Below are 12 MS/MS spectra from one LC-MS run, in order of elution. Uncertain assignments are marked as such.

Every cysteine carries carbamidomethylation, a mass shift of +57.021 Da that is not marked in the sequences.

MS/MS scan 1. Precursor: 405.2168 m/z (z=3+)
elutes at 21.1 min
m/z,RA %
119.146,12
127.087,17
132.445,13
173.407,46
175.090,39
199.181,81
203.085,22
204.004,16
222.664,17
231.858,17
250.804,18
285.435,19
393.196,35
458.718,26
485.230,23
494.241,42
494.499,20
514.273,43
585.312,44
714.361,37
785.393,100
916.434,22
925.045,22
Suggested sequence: LLAMAEAHTTR
Probability correct: 99%
PTMs: none | Chemical formula: C51H88N16O16S | Mass error: +0.1 ppm
Peak labels: 514.273 is y4, 585.312 is y5, 714.361 is y6, 785.393 is y7, 393.196 is y7++, 916.434 is y8, 458.718 is y8++, 494.241 is y9++, 485.230 is y9-H2O++, 199.181 is a2, 175.090 is internal AM-CO, 203.085 is internal AM

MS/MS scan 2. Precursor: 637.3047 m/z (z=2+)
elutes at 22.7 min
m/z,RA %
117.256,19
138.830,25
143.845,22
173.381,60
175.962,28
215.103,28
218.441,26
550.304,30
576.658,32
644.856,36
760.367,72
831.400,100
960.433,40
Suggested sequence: VDVEAGGNLEDR
Probability correct: 90%
PTMs: none | Chemical formula: C51H84N16O22 | Mass error: +0.2 ppm
Peak labels: 760.367 is y7, 831.400 is y8, 960.433 is y9, 215.103 is b2

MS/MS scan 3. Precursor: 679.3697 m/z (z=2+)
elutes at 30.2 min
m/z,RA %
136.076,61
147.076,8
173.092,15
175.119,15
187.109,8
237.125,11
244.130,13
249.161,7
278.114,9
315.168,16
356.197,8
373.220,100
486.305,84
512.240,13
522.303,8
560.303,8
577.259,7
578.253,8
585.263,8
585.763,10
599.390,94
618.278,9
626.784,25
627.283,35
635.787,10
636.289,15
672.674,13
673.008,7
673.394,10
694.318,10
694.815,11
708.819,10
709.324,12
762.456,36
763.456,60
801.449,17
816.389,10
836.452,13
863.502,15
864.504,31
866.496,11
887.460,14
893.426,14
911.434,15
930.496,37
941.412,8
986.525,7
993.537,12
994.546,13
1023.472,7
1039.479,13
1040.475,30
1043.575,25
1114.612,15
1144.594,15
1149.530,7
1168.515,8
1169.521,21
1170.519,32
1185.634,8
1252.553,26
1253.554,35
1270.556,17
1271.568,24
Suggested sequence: TAAALEQLDQVAK
Probability correct: 90%
PTMs: none | Chemical formula: C58H100N16O21 | Mass error: -0.0 ppm
Peak labels: 560.303 is y5, 673.394 is y6, 801.449 is y7, 930.496 is y8, 1043.575 is y9, 1114.612 is y10, 1185.634 is y11, 173.092 is b2, 244.130 is b3, 315.168 is b4

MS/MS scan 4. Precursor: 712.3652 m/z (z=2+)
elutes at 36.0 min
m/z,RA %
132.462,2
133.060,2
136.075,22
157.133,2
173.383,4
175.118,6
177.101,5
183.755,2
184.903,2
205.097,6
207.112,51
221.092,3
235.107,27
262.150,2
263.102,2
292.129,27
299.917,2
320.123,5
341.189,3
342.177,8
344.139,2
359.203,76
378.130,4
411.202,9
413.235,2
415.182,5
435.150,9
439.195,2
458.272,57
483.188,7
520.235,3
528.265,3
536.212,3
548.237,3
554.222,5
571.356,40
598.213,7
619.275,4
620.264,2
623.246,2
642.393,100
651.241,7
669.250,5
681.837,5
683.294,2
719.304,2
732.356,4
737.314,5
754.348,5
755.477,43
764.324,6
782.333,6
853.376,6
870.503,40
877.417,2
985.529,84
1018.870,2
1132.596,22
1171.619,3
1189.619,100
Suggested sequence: AYGFDDIAIVPSR
Probability correct: 99%
PTMs: none | Chemical formula: C65H98N16O20 | Mass error: +1.1 ppm
Peak labels: 175.118 is y1, 262.150 is y2, 359.203 is y3, 458.272 is y4, 571.356 is y5, 642.393 is y6, 755.477 is y7, 870.503 is y8, 985.529 is y9, 1132.596 is y10, 1189.619 is y11, 235.107 is b2, 292.129 is b3, 439.195 is b4, 554.222 is b5, 669.250 is b6, 782.333 is b7, 853.376 is b8, 341.189 is y3-H2O, 342.177 is y3-NH3, 1171.619 is y11-H2O, 536.212 is b5-H2O, 651.241 is b6-H2O, 764.324 is b7-H2O, 207.112 is a2, 411.202 is a4, 177.101 is internal GF-CO, 205.097 is internal GF, 221.092 is internal YG, 263.102 is internal FD, 320.123 is internal GFD, 378.130 is internal FDD, 415.182 is internal DDIA, 435.150 is internal GFDD, 483.188 is internal YGFD, 136.075 is Y immonium

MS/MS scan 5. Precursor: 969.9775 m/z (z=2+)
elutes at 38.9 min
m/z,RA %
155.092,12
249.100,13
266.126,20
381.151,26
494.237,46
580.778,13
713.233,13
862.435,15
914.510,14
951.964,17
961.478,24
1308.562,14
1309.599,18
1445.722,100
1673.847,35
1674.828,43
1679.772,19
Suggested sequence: HQDLPNLETEMLEEIK
Probability correct: 90%
PTMs: none | Chemical formula: C83H135N21O30S | Mass error: +0.0 ppm
Peak labels: 1445.722 is y12, 1673.847 is y14, 266.126 is b2, 381.151 is b3, 494.237 is b4, 1679.772 is b14, 249.100 is b2-NH3, 961.478 is parent-NH3++

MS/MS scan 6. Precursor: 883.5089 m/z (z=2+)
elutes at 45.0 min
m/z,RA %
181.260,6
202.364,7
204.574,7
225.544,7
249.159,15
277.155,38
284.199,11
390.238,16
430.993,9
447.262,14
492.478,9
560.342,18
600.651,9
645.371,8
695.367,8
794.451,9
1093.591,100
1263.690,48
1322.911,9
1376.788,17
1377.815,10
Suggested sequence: YLLIGLPTTVFVASSGK
Probability correct: 90%
PTMs: none | Chemical formula: C84H136N18O23 | Mass error: +0.4 ppm
Peak labels: 695.367 is y7, 794.451 is y8, 1093.591 is y11, 1263.690 is y13, 1376.788 is y14, 277.155 is b2, 390.238 is b3, 560.342 is b5, 249.159 is a2, 284.199 is internal LIG, 447.262 is internal TVFV

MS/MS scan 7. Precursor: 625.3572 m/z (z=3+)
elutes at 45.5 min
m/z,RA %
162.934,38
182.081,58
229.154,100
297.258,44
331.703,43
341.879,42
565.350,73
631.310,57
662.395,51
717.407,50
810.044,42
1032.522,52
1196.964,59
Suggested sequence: SKFLLFELFSPPVPPR
Probability correct: 60%
Peak labels: 565.350 is y5, 662.395 is y6, 331.703 is y6++

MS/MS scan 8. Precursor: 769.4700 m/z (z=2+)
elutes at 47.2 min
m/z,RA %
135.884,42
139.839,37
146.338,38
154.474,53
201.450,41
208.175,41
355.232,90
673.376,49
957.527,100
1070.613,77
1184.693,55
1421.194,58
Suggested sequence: LLQLLGNLLDNAIK
Probability correct: 90%
PTMs: none | Chemical formula: C70H124N18O20 | Mass error: +1.0 ppm
Peak labels: 673.376 is y6, 957.527 is y9, 1070.613 is y10, 355.232 is b3

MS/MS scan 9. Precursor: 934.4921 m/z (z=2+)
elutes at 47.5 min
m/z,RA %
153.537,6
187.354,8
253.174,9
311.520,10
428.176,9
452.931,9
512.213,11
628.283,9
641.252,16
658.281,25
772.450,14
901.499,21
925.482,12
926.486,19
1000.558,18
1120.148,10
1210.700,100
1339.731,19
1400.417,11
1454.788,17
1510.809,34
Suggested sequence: TGAQGNEPIVELLEELR
Probability correct: 90%
PTMs: none | Chemical formula: C80H134N22O29 | Mass error: +0.5 ppm
Peak labels: 772.450 is y6, 901.499 is y7, 1000.558 is y8, 1210.700 is y10, 1339.731 is y11, 1510.809 is y13, 658.281 is b7, 512.213 is b6-NH3, 641.252 is b7-NH3, 925.482 is parent-H2O++

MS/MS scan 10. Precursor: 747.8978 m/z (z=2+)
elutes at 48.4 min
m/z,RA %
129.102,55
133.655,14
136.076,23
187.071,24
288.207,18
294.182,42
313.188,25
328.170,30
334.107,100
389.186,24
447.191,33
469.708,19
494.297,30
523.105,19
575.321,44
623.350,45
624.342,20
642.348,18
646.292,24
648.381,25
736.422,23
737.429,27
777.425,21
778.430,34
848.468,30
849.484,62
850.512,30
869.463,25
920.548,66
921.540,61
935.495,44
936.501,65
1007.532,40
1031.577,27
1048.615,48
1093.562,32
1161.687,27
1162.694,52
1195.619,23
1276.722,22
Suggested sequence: GEM[+15.9949]LQALLESLKF
Probability correct: 99%
PTMs: oxidation on M3 | Chemical formula: C67H111N15O21S | Mass error: +0.7 ppm
Peak labels: 294.182 is y2, 494.297 is y4, 623.350 is y5, 736.422 is y6, 920.548 is y8, 1048.615 is y9, 1161.687 is y10, 187.071 is b2, 334.107 is b3, 447.191 is b4, 646.292 is b6, 1031.577 is y9-NH3, 389.186 is internal M[+15.9949]LQ
Apparently also in the isolation window: LAQFVELPFTSASAEFNVLR (3+), giving 313.188 is b3, 648.381 is y5, 777.425 is y6, 848.468 is y7, 935.495 is y8, 1093.562 is y10

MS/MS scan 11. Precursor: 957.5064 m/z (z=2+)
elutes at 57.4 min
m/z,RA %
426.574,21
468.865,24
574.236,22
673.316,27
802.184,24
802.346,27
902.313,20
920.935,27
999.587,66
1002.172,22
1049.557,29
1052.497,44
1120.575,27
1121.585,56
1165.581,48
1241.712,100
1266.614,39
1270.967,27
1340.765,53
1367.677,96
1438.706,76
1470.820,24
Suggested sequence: DISEEVEIDEVIAALIR
Probability correct: 90%
PTMs: none | Chemical formula: C83H140N20O31 | Mass error: -0.6 ppm
Peak labels: 999.587 is y9, 1241.712 is y11, 1340.765 is y12, 574.236 is b5, 802.346 is b7
Apparently also in the isolation window: FSEIATTIEETFEEIR (2+), giving 1052.497 is y8, 1165.581 is y9, 1266.614 is y10, 1367.677 is y11, 1438.706 is y12

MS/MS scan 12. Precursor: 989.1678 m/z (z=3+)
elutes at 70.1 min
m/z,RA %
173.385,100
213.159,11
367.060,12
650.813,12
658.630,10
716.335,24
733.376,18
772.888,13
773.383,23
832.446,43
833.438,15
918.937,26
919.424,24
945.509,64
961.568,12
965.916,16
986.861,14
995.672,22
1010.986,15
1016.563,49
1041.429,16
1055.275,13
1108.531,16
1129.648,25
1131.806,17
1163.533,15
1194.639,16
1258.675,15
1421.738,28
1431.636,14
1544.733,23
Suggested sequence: RFEAGGVLDPEEMIYELAIVDLTDAAK
Probability correct: 90%
PTMs: none | Chemical formula: C132H209N31O44S | Mass error: +0.9 ppm
Peak labels: 733.376 is y7, 832.446 is y8, 945.509 is y9, 1016.563 is y10, 1129.648 is y11, 1258.675 is y12, 1421.738 is y13, 833.438 is y15++, 650.813 is b12++, 1431.636 is b13, 716.335 is b13++, 1544.733 is b14, 772.888 is b14++, 918.937 is b16++, 1010.986 is b18++, 1108.531 is b20-NH3++, 213.159 is internal VL, 773.383 is b14++ isotope

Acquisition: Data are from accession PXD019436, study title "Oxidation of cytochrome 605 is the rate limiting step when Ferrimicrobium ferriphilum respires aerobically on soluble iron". Species of origin: Ferrimicrobium acidiphilum DSM 19497. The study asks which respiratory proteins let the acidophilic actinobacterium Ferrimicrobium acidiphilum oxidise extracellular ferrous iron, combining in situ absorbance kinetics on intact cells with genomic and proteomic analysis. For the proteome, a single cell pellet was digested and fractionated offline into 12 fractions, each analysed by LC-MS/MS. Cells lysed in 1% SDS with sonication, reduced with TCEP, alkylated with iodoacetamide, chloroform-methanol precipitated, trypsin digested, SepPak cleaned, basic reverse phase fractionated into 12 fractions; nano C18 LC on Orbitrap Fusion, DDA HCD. Conditions of this sample: strain: DSM 19497; material: cells. Cleavage enzyme: trypsin. The peptide ions were fragmented by HCD; the mass spectrometer was Orbitrap Fusion.